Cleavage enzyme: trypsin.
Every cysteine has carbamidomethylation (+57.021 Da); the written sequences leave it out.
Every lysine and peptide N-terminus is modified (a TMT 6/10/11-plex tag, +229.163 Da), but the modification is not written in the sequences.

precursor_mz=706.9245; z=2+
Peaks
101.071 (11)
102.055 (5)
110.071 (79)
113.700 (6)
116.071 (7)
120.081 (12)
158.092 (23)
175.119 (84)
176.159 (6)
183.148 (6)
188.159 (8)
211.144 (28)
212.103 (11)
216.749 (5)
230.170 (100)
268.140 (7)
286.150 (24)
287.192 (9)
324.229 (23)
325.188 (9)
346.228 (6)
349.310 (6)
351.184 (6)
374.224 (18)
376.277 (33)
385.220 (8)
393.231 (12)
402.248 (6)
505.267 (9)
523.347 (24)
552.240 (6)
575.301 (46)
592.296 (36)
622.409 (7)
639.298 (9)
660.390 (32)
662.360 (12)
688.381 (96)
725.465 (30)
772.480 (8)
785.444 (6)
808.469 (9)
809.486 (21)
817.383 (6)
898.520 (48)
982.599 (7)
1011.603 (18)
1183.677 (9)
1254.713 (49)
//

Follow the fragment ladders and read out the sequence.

For the precursor at m/z 706.9245 in charge state 2+, the neutral mass is 1411.834 Da.

y series, C-terminal residue first, counted from water plus a proton (19.018):
y1 175.119: +156.101 = R
y3 402.248: +227.129 = tentatively A + R, or L/I + N, or Q + V, order unknown
y? 725.465: +323.217 = an unassigned stretch
y? 982.599: +257.134 = tentatively A + W, or R + T, order unknown
Last y ion to whole peptide (MH+): 430.24 = tentatively N + S, after taking off the terminal +229.16, order unknown

b series | from N-terminus | start H+ (1.007):
b1 287.192: +286.185 = G with the terminal +229.16
b2 374.224: +87.032 = S
b? 575.301: +201.077 = tentatively N + S, order unknown
b? 688.381: +113.080 = L/I
b? 785.444: +97.063 = P
b? 898.520: +113.076 = L/I
b? 1011.603: +113.083 = L/I
Last b -> MH+ - H2O (whole peptide): 383.23 = an unassigned stretch

From b 374.224, y 982.599 and the neutral mass: 57.03 = G
From b 575.301, y 982.599 and the neutral mass: 144.05 = tentatively G + S, order unknown

What the steps support is GSG{144.05}LPLL{227.129}R; they leave the rest open. L is written for L/I.

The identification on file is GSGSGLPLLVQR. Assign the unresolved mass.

The gap of 144.05 is SG, calculated 144.053.
The gap of 227.129 is VQ, calculated 227.127.
The whole peptide comes to 1411.835 Da, against 1411.834 measured.

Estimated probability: 0.99
Assignments: 101.071 -> immonium Q; 158.092 -> y1-NH3; 175.119 -> y1; 183.148 -> int(LP-CO); 211.144 -> int(LP); 230.170 -> cleaved tag; 286.150 -> y2-NH3; 287.192 -> b1; 324.229 -> int(LPL); 346.228 -> a2; 374.224 -> b2; 385.220 -> y3-NH3; 402.248 -> y3; 575.301 -> b5; 660.390 -> a6; 688.381 -> b6; 725.465 -> y6; 785.444 -> b7; 898.520 -> b8; 982.599 -> y9; 1011.603 -> b9